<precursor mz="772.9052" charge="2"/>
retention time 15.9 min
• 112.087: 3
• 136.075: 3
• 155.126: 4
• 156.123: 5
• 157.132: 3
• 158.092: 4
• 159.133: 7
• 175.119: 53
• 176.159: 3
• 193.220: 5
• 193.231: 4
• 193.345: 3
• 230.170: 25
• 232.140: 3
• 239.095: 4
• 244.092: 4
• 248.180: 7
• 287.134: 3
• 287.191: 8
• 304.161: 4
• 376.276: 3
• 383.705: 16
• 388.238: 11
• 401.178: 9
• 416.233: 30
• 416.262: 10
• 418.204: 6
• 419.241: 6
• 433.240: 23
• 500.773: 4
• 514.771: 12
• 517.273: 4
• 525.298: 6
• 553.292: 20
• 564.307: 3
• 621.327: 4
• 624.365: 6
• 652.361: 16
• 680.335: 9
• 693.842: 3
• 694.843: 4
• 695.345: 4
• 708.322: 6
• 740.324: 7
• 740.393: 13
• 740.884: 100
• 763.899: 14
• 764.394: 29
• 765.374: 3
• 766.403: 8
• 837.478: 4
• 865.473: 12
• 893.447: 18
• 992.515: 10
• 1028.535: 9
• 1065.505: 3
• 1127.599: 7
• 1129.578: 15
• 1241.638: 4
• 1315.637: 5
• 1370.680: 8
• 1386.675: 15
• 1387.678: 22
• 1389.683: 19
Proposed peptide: [TMT6plex]-GEHVNVYVNER (0.99)
Source protein: Bifunctional protein PyrR (pyrR, A0A6P1ZJS2)
Position in protein: 157-167
Taxon: Oceanidesulfovibrio marinus
Measured neutral mass: 1543.796 Da
Assignments:
175.119	y1
416.233	b2
764.394	precursor-NH3++
230.170	cleaved tag
433.240	b6++
553.292	b3
893.447	y7
383.705	b5++
652.361	b4
1129.578	y9
763.899	precursor-H2O++
514.771	b7++
865.473	b6
388.238	a2
992.515	y8
401.178	y3-NH3
680.335	y5
1028.535	b7
766.403	b5
287.191	b1
1370.680	b10
1127.599	b8
624.365	a4
525.298	a3
418.204	y3
837.478	a6
158.092	y1-NH3
1241.638	b9
304.161	y2
621.327	b9++
244.092	NE internal
517.273	y4
112.087	imm. R-NH3
287.134	y2-NH3
136.075	imm. Y
564.307	b8++

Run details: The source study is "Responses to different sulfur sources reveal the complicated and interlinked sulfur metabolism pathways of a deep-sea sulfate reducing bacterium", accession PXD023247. The specimen is from Oceanidesulfovibrio marinus. Sample details: run type: fraction series; strain: CS1; material: cells. The protein sample was treated with trypsin for digestion. Note that the data were acquired on Q Exactive Plus with HCD fragmentation.